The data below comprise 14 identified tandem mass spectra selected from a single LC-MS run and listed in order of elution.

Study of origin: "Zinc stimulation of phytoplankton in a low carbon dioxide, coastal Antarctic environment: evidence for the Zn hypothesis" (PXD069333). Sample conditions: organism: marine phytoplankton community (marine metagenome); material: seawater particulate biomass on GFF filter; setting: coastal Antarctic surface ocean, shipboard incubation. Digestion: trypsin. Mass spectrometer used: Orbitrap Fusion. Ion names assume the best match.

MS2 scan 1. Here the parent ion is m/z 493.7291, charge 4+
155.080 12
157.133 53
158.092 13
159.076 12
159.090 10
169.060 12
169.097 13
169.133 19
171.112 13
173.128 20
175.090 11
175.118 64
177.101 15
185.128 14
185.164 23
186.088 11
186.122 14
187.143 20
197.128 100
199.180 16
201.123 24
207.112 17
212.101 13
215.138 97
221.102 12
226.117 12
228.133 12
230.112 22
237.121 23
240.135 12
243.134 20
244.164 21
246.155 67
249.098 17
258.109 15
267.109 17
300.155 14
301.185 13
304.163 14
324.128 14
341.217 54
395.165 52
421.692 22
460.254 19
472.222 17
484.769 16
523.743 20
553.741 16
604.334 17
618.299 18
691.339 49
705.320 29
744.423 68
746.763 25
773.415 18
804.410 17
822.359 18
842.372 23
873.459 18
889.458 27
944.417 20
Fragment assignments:
- 175.118: y1 +R
- 246.155: y2 +A
- 705.320: y6
- 842.372: y7 +H
- 421.692: y7++
- 472.222: y8++ +T
- 553.741: y9++ +Y
- 267.109: b2 +EH
- 324.128: b3 +G
- 395.165: b4 +A
- 158.092: y1-NH3
- 249.098: b2-H2O
- 226.117: internal GAP
- 240.135: internal APA
- 304.163: internal GFV
Assignment: EHGAPAGFVYTHSEQDAR (99%)
Precursor error: +0.1 ppm | Backbone bonds with an ion: 9 of 17

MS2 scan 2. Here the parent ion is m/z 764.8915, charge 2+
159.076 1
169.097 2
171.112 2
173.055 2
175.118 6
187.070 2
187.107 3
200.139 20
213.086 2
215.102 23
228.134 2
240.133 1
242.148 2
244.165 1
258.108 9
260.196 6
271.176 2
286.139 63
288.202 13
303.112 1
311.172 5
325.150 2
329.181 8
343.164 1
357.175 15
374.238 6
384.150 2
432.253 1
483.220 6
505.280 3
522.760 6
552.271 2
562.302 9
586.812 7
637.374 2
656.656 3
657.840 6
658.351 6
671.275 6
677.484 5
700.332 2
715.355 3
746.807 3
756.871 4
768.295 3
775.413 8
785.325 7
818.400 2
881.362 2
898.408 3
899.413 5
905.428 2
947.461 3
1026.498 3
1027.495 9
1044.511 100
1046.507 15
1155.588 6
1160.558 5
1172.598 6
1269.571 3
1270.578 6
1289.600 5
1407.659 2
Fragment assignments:
- 260.196: y2 +IK
- 374.238: y3 +N
- 505.280: y4 +M
- 562.302: y5 +G
- 775.413: y7 +NV
- 947.461: y9 +GD
- 1044.511: y10 +P
- 522.760: y10++
- 1172.598: y11 +K
- 586.812: y11++
- 657.840: y13++ +AA
- 715.355: y14++ +D
- 215.102: b2 +VD
- 286.139: b3 +A
- 357.175: b4 +A
- 1269.571: b13
- 1026.498: y10-H2O
- 1027.495: y10-NH3
- 1155.588: y11-NH3
- 311.172: b7-H2O++
- 187.107: a2
- 329.181: a4
- 159.076: internal DA-CO
- 173.055: internal GD
- 187.070: internal DA
- 200.139: internal AK
- 228.134: internal NI
- 258.108: internal DAA
- 271.176: internal AAK
- 303.112: internal GMN
- 384.150: internal PGDN
- 483.220: internal PGDNV
Assignment: VDAAKPGDNVGMNIK (99%)
Precursor error: -2.0 ppm | Backbone bonds with an ion: 11 of 14

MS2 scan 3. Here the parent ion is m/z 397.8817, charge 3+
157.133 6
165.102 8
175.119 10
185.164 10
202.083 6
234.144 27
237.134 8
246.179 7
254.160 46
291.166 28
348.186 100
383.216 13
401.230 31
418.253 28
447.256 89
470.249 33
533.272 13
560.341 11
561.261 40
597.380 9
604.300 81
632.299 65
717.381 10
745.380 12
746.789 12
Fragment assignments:
- 234.144: y2 +SK
- 291.166: y3 +G
- 348.186: y4 +G
- 447.256: y5 +V
- 560.341: y6 +I
- 254.160: b2 +RP
- 401.230: b3 +F
- 561.261: b4 +C(cam)
- 632.299: b5 +A
- 745.380: b6 +I
- 237.134: b2-NH3
- 383.216: b3-H2O
- 604.300: a5
- 717.381: a6
- 202.083: internal GGS
Assignment: RPFC(cam)AIVGGSK (99%)
Precursor error: +0.2 ppm | Backbone bonds with an ion: 8 of 10

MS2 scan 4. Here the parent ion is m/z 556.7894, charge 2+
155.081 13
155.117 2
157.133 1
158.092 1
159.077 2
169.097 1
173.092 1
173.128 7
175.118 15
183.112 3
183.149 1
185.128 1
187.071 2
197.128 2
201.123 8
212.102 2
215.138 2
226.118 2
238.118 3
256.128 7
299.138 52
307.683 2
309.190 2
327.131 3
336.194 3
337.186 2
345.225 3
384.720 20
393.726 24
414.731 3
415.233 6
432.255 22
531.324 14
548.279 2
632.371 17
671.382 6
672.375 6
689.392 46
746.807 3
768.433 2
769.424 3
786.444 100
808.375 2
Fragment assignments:
- 175.118: y1 +R
- 345.225: y3 +GI
- 432.255: y4 +S
- 531.324: y5 +V
- 632.371: y6 +T
- 689.392: y7 +G
- 786.444: y8 +P
- 393.726: y8++
- 327.131: b2 +YY
- 158.092: y1-NH3
- 415.233: y4-NH3
- 307.683: y6-H2O++
- 671.382: y7-H2O
- 336.194: y7-H2O++
- 768.433: y8-H2O
- 769.424: y8-NH3
- 384.720: y8-H2O++
- 299.138: a2
- 548.279: prec-NH3++
- 155.081: internal PG
- 159.077: internal GT
- 173.128: internal TV-CO
- 183.112: internal TV-H2O
- 201.123: internal TV
- 238.118: internal PGT-H2O
- 256.128: internal PGT
Assignment: YYPGTVSGIR (99%)
Precursor error: -1.8 ppm | Backbone bonds with an ion: 7 of 9

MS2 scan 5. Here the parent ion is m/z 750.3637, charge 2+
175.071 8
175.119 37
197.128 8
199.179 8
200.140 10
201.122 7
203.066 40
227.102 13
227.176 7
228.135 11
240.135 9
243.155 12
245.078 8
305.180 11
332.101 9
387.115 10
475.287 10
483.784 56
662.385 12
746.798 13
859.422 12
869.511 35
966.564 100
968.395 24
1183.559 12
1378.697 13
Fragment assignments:
- 305.180: y3 +ASK
- 475.287: y5 +AV
- 869.511: y9
- 966.564: y10 +P
- 483.784: y10++
- 203.066: b2 +SD
- 387.115: b4-H2O
- 175.071: a2
- 227.102: internal EP
- 245.078: internal DE
Assignment: SDSDEPPSPLAVASK (90%)
Precursor error: -1.5 ppm | Backbone bonds with an ion: 5 of 14

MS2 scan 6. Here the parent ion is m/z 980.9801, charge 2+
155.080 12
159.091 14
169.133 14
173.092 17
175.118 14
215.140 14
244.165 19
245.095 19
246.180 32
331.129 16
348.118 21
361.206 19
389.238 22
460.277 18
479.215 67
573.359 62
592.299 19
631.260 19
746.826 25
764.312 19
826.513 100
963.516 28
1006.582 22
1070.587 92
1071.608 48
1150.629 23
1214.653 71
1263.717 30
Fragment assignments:
- 246.180: y2 +VK
- 361.206: y3 +D
- 460.277: y4 +V
- 573.359: y5 +I
- 826.513: y8 +PGV
- 1070.587: y10 +PM(ox)
- 1214.653: y12 +GS
- 173.092: b2 +AT
- 155.080: b2-H2O
- 245.095: internal PM(ox)
Assignment: ATSDDGSIGSPM(ox)PGVIVDVK (90%)
Precursor error: -0.1 ppm | Backbone bonds with an ion: 8 of 19

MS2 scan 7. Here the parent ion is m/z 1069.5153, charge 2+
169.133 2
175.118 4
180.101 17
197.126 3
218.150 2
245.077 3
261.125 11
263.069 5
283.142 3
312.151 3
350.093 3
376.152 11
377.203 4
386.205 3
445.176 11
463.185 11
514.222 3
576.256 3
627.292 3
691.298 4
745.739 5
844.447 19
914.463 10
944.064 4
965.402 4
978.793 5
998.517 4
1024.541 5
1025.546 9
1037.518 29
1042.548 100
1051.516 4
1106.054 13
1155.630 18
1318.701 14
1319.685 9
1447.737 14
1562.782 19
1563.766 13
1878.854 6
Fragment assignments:
- 377.203: y3 +TEK
- 844.447: y7
- 1042.548: y9 +PT
- 1155.630: y10 +I
- 1318.701: y11 +Y
- 1447.737: y12 +E
- 1562.782: y13 +D
- 261.125: b2 +LM(ox)
- 376.152: b3 +D
- 463.185: b4 +S
- 691.298: b6 +ID
- 1024.541: y9-H2O
- 197.126: b2-CH4SO
- 445.176: b4-H2O
- 627.292: b6-CH4SO
- 965.402: b8-H2O
- 1037.518: prec-CH4SO++
- 245.077: internal DE
- 263.069: internal M(ox)D
Assignment: LM(ox)DSIDEYIPTPVRDTEK (99%)
Precursor error: -4.1 ppm | Backbone bonds with an ion: 10 of 17

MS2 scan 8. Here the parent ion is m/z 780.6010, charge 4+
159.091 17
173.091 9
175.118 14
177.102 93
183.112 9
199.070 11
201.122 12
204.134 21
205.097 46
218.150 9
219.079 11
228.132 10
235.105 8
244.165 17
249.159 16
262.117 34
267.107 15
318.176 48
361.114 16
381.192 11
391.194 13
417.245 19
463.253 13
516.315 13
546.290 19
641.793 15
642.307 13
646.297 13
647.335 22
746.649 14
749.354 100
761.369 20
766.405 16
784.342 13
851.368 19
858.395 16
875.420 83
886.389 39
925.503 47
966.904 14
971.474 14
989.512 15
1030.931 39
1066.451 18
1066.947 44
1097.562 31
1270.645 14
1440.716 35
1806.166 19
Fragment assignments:
- 204.134: y2 +GK
- 318.176: y3 +N
- 417.245: y4 +V
- 546.290: y5 +E
- 647.335: y6 +T
- 761.369: y7 +N
- 381.192: y7++
- 875.420: y8 +N
- 784.342: y21+++
- 205.097: b2 +GF
- 262.117: b3 +G
- 886.389: b16++
- 1030.931: b18++ +C(cam)E
- 1066.451: b19++ +A
- 858.395: y8-NH3
- 971.474: y9-NH3
- 177.102: a2
- 228.132: internal LN
- 267.107: internal EH
- 361.114: internal AC(cam)E
- 1066.947: b19++ isotope
Assignment: GFGFVNFEEHEHAAQAC(cam)EALNNTEVNGK (90%)
Precursor error: -2.9 ppm | Backbone bonds with an ion: 13 of 27

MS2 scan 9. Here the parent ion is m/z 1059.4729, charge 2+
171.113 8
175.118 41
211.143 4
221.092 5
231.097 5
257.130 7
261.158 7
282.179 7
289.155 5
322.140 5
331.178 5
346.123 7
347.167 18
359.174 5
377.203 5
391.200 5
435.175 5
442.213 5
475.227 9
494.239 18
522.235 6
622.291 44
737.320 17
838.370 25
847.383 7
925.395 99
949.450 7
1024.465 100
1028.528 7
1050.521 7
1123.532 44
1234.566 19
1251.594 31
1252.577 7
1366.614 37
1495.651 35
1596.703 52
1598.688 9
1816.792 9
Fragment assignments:
- 175.118: y1 +R
- 347.167: y3 +GD
- 475.227: y4 +Q
- 622.291: y5 +F
- 737.320: y6 +D
- 838.370: y7 +T
- 925.395: y8 +S
- 1024.465: y9 +V
- 1123.532: y10 +V
- 1251.594: y11 +Q
- 1366.614: y12 +D
- 1495.651: y13 +E
- 1596.703: y14 +T
- 1816.792: y16 +GY
- 171.113: b2 +GI
- 359.174: b4 +MG
- 522.235: b5 +Y
- 1234.566: y11-NH3
- 331.178: a4
- 494.239: a5
- 221.092: internal GY
- 231.097: internal TE
- 322.140: internal GYT
- 346.123: internal TED
Assignment: GIMGYTEDQVVSTDFQGDR (99%)
Precursor error: -2.8 ppm | Backbone bonds with an ion: 16 of 18

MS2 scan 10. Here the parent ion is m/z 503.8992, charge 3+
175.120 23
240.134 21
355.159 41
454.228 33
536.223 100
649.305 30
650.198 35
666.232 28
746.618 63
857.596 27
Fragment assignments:
- 175.120: y1 +R
- 536.223: y4 +NSC(cam)
- 649.305: y5 +I
- 355.159: b4
- 454.228: b5 +V
- 240.134: internal PAA
Assignment: DPAAVMFEINSC(cam)R (90%)
Precursor error: +0.4 ppm | Backbone bonds with an ion: 5 of 12

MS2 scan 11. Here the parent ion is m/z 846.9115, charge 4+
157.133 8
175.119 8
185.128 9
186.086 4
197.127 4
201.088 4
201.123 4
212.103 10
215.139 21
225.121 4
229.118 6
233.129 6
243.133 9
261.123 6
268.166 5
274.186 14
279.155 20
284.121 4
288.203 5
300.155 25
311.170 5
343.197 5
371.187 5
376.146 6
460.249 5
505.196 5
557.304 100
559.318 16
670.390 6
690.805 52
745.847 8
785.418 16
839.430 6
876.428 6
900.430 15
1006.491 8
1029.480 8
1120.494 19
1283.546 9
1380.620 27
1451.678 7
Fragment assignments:
- 175.119: y1 +R
- 274.186: y2 +V
- 460.249: y4 +GE
- 557.304: y5 +P
- 279.155: y5++
- 670.390: y6 +I
- 785.418: y7 +D
- 900.430: y8 +D
- 1029.480: y9 +E
- 185.128: b2 +AL
- 300.155: b3 +D
- 371.187: b4 +A
- 1006.491: b20-H2O++
- 157.133: a2
- 343.197: a4
- 201.088: internal EA
- 201.123: internal LD-CO
- 212.103: internal PN
- 229.118: internal LD
- 268.166: internal IPG
- 311.170: internal PNV
Assignment: ALDAPNVGEEAVVLVHPTC(cam)GPTQEDDIPGEVR (90%)
Precursor error: -4.0 ppm | Backbone bonds with an ion: 11 of 31

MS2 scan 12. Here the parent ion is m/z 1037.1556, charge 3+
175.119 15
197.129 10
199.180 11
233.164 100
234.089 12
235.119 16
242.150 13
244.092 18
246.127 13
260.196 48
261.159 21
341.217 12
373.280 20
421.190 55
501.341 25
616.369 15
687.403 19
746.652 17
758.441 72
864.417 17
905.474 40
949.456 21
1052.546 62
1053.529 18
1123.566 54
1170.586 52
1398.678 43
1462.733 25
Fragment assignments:
- 260.196: y2 +IK
- 373.280: y3 +I
- 501.341: y4 +Q
- 616.369: y5 +D
- 687.403: y6 +A
- 758.441: y7 +A
- 905.474: y8 +M(ox)
- 1052.546: y9 +F
- 261.159: b2 +FI
- 421.190: b3 +C(cam)
- 233.164: a2
- 235.119: internal PH
- 242.150: internal QI
- 244.092: internal DQ
Assignment: FIC(cam)IPHLGASTAEAEDNC(cam)AFM(ox)AADQIIK (90%)
Precursor error: +3.1 ppm | Backbone bonds with an ion: 10 of 27

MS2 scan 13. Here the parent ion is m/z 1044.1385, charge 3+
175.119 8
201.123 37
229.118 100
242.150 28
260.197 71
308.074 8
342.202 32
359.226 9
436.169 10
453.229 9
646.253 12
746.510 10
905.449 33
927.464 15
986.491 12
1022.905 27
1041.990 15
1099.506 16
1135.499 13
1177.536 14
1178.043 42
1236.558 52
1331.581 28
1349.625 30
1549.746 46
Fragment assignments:
- 260.197: y2 +IK
- 905.449: y8
- 453.229: y8++
- 1135.499: y10 +DD
- 1236.558: y11 +T
- 1349.625: y12 +L
- 1549.746: y14 +SL
- 1041.990: y19++
- 1099.506: y20++ +D
- 1177.536: y22++ +GV
- 229.118: b2 +VE
- 342.202: b3 +L
- 201.123: a2
- 242.150: internal LQ
- 308.074: internal C(cam)M(ox)
Assignment: VELQC(cam)M(ox)GVDDDGFVSLLTDDGGMREDIK (90%)
Precursor error: -0.1 ppm | Backbone bonds with an ion: 11 of 27

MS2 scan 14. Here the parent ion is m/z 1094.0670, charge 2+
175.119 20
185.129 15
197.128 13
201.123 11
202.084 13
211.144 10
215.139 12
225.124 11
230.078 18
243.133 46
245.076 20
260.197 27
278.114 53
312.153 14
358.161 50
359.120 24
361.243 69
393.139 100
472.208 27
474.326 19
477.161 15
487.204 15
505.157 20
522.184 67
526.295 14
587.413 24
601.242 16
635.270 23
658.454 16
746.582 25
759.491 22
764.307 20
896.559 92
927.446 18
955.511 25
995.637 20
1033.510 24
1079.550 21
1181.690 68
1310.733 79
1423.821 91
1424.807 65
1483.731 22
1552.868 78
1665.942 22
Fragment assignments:
- 260.197: y2 +LK
- 361.243: y3 +T
- 474.326: y4 +L
- 587.413: y5 +L
- 658.454: y6 +A
- 759.491: y7 +T
- 896.559: y8 +H
- 995.637: y9 +V
- 1181.690: y11 +DA
- 1310.733: y12 +E
- 1423.821: y13 +L
- 1552.868: y14 +E
- 1665.942: y15 +L
- 955.511: y17++ +DE
- 278.114: b2 +YN
- 393.139: b3 +D
- 522.184: b4 +E
- 635.270: b5 +L
- 764.307: b6 +E
- 505.157: b4-NH3
- 185.129: internal AL
- 197.128: internal LT-H2O
- 202.084: internal ND-CO
- 215.139: internal LT
- 225.124: internal EL-H2O
- 230.078: internal ND
- 243.133: internal EL
- 245.076: internal DE
- 358.161: internal DEL
- 359.120: internal NDE
- 472.208: internal NDEL
- 487.204: internal DELE
Assignment: YNDELELEDAVHTALLTLK (99%)
Precursor error: +4.0 ppm | Backbone bonds with an ion: 15 of 18